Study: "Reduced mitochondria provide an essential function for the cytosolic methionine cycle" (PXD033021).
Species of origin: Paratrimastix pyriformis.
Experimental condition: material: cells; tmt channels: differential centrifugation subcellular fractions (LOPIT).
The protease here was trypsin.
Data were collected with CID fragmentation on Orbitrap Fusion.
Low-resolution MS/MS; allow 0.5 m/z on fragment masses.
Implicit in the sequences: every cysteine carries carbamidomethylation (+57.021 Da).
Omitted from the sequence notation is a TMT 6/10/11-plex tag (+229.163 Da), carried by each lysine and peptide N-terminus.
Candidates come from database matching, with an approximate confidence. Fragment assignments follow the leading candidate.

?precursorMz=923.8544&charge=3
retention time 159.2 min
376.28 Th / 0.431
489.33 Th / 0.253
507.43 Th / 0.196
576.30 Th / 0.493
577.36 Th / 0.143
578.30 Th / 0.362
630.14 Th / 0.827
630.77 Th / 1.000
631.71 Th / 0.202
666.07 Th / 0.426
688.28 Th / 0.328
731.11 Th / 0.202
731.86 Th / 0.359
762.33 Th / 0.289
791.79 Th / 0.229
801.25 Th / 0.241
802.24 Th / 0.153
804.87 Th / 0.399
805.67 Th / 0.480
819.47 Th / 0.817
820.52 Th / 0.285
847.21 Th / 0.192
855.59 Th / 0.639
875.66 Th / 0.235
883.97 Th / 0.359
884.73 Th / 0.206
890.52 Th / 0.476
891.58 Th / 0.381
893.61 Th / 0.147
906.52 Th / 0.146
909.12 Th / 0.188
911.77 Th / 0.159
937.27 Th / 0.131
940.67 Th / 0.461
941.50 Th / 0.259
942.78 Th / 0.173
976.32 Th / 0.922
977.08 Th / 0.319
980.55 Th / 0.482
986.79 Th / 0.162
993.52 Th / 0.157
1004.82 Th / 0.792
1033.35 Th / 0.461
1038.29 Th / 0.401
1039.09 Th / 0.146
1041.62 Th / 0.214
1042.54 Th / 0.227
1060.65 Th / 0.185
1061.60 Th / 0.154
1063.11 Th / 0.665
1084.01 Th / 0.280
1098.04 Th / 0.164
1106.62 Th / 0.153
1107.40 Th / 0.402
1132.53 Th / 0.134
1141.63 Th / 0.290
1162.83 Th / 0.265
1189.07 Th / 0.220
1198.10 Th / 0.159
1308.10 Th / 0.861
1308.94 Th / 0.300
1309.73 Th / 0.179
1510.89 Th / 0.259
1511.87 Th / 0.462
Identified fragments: y1 = 376.28; y2 = 489.33; y3 = 576.30; y4 = 762.33; y5 = 819.47; y6 = 890.52; y8 = 1060.65; y12 = 1510.89; y15(2+) = 1041.62; b4 = 688.28; b8(2+) = 666.07; b9(2+) = 731.86; b11(2+) = 855.59; b12(2+) = 883.97; b13(2+) = 940.67; b14(2+) = 976.32; b15(2+) = 1004.82; b16(2+) = 1098.04; b18(2+) = 1198.10; y8-H2O = 1042.54; y3 M+1 = 577.36; y5 M+1 = 820.52; y8 M+1 = 1061.60
Top candidate: ETIDKVDAMFTGLAGWSLK
P(correct): 99%
Close rivals: none
Elemental formula: C118[13C]12H208N25[15N]3O35S
Error: +0.8 ppm
Explained intensity: 41%
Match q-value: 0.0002
Protein: Highly reducing polyketide synthase sdnO (PAPYR_8743, A0ABQ8UFG9)
Protein positions: 631-649
Organism: Paratrimastix pyriformis